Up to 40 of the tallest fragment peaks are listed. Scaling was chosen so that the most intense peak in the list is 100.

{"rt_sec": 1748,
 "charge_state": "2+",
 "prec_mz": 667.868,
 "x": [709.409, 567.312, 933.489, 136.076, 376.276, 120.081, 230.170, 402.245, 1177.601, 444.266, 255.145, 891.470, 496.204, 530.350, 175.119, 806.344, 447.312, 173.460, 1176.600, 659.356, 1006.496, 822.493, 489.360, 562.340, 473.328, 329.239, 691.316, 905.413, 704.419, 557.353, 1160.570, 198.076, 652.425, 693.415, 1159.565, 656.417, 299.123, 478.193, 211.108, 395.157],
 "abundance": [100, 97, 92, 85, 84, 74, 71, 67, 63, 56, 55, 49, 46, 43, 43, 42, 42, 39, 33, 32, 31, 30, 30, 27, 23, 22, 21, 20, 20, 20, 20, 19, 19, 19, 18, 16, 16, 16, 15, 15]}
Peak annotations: 120.081 is Imm-F, 175.119 is y1, 230.170 is tag ion, 329.239 is b1, 402.245 is y3, 444.266 is b2, 557.353 is b3, 659.356 is precursor-NH3++, 704.419 is b4, 891.470 is y7, 933.489 is b6, 1006.496 is y8
Leading candidate: [TMT6plex]-VDLFNDLNR (confidence 0.99)
Modifications: a TMT 6/10/11-plex tag on the N-terminus | Molecular formula: C56[13C]4H96N15[15N]O18 | Monoisotopic mass: 1333.7193 Da | Matched intensity: 35% | Bond coverage: 6 of 8 | Protein match: C2 domain-containing protein 5 (C2CD5, Q86YS7) | Organism: Homo sapiens | Neutral mass: 1333.721 Da

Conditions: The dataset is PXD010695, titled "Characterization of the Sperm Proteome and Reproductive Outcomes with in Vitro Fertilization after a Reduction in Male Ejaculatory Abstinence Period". The sample is from Homo sapiens. The sample: material: sperm from semen; clinical group: normal. Digestion was done with trypsin. Spectra from Orbitrap Fusion, fragmentation method HCD.